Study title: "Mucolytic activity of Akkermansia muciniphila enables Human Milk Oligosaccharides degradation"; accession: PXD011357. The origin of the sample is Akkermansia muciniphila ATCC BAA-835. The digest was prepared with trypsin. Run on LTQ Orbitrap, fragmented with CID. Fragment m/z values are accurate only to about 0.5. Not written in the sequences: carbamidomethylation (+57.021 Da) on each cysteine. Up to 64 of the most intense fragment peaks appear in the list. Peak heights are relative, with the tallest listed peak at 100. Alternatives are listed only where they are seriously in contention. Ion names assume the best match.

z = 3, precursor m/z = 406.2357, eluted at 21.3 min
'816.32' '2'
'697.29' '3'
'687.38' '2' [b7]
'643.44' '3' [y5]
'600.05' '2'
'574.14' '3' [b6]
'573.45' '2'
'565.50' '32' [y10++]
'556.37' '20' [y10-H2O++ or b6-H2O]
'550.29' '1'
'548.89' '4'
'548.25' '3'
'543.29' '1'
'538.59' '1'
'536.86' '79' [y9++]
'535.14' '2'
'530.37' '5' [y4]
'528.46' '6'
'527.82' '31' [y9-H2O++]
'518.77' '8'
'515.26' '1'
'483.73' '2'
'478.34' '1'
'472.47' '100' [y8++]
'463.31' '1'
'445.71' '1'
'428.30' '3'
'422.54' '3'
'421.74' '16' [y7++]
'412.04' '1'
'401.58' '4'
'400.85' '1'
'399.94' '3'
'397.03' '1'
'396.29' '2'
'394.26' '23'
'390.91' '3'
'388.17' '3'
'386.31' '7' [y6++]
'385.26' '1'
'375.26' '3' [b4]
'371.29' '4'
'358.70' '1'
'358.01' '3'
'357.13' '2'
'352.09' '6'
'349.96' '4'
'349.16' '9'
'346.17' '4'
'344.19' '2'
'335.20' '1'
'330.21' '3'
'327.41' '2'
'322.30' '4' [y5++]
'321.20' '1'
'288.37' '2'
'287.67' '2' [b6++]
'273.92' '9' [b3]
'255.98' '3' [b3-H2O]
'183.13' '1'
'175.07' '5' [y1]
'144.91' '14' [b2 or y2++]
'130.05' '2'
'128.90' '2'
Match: SGETAKIEIIR
Assignment confidence: very high
Calculated monoisotopic mass: 1215.6823 Da; Precursor mass error: +2.4 ppm; Matched intensity: 71%; Bonds covered: 8 of 10; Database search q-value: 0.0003; Precursor neutral mass: 1215.685 Da